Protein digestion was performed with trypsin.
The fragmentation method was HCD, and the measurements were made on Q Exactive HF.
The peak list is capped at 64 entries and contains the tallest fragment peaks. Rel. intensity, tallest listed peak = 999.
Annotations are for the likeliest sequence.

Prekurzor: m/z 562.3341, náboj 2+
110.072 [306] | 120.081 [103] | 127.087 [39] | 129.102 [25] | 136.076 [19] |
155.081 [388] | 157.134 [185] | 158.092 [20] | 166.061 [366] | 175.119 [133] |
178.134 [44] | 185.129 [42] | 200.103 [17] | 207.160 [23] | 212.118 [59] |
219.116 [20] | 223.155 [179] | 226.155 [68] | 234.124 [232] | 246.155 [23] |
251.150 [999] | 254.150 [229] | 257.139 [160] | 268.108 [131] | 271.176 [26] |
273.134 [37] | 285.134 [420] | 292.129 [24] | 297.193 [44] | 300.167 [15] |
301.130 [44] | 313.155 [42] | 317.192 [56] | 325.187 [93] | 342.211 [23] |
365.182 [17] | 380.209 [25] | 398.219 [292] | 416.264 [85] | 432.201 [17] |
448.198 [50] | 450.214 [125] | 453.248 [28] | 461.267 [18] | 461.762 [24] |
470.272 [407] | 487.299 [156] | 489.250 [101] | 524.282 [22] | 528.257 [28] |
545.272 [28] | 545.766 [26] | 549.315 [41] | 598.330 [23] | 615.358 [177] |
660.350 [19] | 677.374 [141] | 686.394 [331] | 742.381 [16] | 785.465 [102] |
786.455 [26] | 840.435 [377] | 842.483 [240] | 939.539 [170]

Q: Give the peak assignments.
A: 175.119 = y1 +R; 246.155 = y2 +A; 317.192 = y3 +A; 416.264 = y4 +V; 487.299 = y5 +A; 615.358 = y6 +Q; 686.394 = y7 +A; 785.465 = y8 +V; 842.483 = y9 +G; 939.539 = y10 +P; 470.272 = y10++; 185.129 = b2 +AL; 158.092 = y1-NH3; 300.167 = y3-NH3; 598.330 = y6-NH3; 461.762 = y10-NH3++; 157.134 = a2; 254.150 = PGV internal; 325.187 = PGVA internal; 453.248 = PGVAQ internal; 524.282 = PGVAQA internal

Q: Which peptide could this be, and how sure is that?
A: ALPGVAQAVAAR
Match confidence: near certain

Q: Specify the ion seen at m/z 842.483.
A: m/z 842.483 represents y9, namely the last 9 residues (GVAQAVAAR), charge 1+.

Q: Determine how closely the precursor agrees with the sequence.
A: Error in ppm: +2.4 (calculated m/z 562.3327).

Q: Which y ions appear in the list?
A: y1, y2, y3, y4, y5, y6, y7, y8, y9 and y10.

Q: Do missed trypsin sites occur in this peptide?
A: There are none.